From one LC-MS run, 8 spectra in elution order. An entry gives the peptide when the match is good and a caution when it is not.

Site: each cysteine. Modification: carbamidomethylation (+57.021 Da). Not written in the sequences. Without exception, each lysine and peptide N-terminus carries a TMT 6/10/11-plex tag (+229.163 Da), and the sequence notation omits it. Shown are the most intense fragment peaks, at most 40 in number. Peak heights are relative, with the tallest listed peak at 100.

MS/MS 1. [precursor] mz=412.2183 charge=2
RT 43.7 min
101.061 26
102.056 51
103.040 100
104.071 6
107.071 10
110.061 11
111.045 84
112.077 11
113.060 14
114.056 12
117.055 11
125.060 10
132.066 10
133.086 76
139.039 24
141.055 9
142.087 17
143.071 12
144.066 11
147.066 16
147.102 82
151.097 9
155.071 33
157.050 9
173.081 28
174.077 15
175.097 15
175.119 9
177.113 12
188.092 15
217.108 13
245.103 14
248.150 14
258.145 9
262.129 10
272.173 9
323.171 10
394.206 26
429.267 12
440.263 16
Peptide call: unknown

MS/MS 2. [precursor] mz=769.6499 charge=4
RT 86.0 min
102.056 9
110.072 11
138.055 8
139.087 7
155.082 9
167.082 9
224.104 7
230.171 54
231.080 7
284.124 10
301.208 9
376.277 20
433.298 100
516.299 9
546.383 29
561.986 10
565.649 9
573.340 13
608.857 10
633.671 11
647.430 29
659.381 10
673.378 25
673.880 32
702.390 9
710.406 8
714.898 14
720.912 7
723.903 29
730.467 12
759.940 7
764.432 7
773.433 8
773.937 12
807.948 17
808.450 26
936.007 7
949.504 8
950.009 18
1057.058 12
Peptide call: no peptide assigned

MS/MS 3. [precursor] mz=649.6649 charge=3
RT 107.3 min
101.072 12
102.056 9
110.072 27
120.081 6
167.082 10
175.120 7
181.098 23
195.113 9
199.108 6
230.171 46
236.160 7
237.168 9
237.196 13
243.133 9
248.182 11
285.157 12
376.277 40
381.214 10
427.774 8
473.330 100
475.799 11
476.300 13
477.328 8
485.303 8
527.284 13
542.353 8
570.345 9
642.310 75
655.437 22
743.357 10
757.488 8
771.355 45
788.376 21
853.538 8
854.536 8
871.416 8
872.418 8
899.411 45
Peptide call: none found

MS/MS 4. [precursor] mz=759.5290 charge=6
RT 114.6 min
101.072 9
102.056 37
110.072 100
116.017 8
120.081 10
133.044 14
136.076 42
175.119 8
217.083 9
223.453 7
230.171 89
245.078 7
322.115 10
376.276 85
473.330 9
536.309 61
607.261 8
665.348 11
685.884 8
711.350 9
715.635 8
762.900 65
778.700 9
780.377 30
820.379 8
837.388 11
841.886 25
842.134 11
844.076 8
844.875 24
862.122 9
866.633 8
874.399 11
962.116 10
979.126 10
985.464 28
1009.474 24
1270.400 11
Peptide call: unidentified

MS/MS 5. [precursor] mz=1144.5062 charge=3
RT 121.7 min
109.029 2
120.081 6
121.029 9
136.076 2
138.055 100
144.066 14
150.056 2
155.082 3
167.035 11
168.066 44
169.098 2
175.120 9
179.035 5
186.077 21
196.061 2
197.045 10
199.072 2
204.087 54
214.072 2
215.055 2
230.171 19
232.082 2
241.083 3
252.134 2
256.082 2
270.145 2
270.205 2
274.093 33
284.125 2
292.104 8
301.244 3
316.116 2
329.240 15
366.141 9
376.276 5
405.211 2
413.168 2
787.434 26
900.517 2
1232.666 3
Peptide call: no confident match

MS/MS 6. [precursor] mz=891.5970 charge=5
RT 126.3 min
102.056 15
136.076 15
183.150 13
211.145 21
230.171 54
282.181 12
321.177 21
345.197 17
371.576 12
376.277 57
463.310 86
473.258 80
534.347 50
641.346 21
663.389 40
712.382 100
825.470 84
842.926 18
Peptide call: unidentified

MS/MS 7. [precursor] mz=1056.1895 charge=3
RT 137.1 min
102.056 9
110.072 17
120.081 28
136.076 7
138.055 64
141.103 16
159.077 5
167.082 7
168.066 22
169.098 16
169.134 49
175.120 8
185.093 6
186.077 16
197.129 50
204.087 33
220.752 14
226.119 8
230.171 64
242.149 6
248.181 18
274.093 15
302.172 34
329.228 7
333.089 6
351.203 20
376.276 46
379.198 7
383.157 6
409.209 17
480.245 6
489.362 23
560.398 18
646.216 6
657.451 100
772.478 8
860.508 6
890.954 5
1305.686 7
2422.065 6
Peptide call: unassigned

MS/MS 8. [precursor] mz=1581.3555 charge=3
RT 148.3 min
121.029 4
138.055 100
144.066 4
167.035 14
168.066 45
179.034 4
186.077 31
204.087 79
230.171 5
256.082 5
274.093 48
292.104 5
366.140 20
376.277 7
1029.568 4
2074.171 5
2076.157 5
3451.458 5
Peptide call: no reliable match

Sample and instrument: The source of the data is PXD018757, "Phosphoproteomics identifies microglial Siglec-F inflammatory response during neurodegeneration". The sample derives from Mus musculus. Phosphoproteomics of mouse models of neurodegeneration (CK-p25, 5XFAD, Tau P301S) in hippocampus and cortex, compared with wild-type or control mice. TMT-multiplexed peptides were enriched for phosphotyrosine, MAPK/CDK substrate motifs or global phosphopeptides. Sample conditions: method: TMT labelled, phosphopeptide enrichment, LC-MS/MS. Enzymatic digestion was performed using trypsin. MS2 fragmentation method: HCD.